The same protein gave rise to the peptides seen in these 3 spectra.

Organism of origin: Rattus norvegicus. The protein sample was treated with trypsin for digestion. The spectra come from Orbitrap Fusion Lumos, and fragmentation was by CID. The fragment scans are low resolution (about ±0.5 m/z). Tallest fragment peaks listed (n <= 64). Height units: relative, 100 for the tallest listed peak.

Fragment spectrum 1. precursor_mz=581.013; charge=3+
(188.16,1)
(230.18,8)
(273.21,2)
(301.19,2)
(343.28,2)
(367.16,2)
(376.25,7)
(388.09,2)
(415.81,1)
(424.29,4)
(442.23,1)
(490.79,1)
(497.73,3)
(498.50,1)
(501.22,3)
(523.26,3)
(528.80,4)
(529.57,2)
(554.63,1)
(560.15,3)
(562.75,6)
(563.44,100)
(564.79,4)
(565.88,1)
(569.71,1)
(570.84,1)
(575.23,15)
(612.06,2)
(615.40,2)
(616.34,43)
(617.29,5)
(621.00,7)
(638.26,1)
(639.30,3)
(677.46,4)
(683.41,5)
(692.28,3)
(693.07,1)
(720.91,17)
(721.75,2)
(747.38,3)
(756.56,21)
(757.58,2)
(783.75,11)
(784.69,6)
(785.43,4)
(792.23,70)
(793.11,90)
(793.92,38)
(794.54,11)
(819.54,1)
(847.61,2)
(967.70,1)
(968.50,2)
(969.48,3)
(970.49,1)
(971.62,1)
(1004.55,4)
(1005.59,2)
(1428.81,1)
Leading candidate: (+229.16)-ASLDMFNK(+229.16)K(+229.16) [near certain, 99%]
What each peak is: 563.44 is y5^2, 616.34 is b4, 720.91 is y8^2, 575.23 is prec-H2O^3, 621.00 is y6^2, 376.25 is y1, 617.29 is b4 13C, 683.41 is b8^2, 677.46 is y7^2, 424.29 is y3^2, 501.22 is b3, 497.73 is y4^2, 747.38 is b5, 301.19 is b1, 388.09 is b2, 367.16 is y2^2

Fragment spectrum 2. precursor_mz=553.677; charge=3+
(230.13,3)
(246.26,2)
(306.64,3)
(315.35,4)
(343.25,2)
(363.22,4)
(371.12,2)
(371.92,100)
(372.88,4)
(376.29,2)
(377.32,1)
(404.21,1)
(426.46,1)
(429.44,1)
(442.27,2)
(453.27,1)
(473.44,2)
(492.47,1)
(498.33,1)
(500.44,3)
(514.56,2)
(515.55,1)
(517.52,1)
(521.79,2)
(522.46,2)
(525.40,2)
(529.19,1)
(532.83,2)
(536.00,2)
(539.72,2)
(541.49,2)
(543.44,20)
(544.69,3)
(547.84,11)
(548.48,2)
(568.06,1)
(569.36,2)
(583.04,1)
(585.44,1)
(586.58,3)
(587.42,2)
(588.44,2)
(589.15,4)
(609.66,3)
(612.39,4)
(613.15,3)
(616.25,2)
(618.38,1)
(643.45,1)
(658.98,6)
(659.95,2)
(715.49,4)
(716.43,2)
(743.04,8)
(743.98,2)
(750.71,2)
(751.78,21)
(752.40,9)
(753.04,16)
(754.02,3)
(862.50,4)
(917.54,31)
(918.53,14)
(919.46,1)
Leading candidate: (+229.16)-LVSSVSDLPK(+229.16)R [near certain, 99%]
What each peak is: 371.92 is y4^2, 917.54 is b7, 918.53 is b7 13C, 547.84 is prec-H2O^3, 743.04 is b10^2, 658.98 is y10^2, 715.49 is b5, 612.39 is y3-NH3, 716.43 is b5 13C, 343.25 is b1, 442.27 is b2

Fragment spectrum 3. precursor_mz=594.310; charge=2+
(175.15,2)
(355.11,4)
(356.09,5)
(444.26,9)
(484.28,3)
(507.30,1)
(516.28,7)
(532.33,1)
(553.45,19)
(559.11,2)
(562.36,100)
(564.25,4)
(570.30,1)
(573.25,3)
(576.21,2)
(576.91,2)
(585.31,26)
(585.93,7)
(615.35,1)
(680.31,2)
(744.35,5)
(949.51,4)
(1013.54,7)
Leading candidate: (+229.16)-VDEM(+15.99)HRR [near certain, 99%]
What each peak is: 585.31 is prec-H2O^2, 444.26 is b2, 1013.54 is b6, 744.35 is y5, 573.25 is b3, 175.15 is y1, 615.35 is y4

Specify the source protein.
Hydroxymethylglutaryl-CoA synthase, mitochondrial (Hmgcs2, P22791).

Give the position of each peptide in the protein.
ASLDMFNKK (359-367), LVSSVSDLPKR (438-448), VDEMHRR (495-501).

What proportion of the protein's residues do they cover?
The peptides cover 27 of the 508 residues, i.e. 5%.